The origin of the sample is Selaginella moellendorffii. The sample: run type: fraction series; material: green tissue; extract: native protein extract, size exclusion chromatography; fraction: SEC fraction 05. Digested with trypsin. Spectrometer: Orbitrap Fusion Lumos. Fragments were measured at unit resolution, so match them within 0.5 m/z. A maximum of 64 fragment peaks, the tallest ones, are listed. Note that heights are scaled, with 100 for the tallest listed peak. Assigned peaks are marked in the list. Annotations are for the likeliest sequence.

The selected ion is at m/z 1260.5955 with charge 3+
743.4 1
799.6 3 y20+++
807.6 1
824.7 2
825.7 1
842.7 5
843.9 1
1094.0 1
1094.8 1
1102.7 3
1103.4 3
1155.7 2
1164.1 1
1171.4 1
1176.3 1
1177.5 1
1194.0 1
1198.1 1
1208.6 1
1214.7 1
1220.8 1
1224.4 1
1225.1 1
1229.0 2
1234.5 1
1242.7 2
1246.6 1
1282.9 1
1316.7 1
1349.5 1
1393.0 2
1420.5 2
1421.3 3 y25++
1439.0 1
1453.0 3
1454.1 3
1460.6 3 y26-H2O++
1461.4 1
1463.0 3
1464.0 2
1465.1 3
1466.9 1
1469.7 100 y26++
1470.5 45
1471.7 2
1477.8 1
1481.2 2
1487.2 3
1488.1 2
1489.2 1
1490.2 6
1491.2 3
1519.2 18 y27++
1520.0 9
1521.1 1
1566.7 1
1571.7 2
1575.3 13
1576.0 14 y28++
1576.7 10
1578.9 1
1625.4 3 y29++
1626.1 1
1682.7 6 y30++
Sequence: SSEINVLVPGSTAEDDYVEHALPEQFVN(deam)VYEDGR
Posterior probability: 60%
Could also be: SSEINVLVPGSTAEDDYVEHALPEQ(deam)FVNVYEDGR (20%)
Localization is not certain.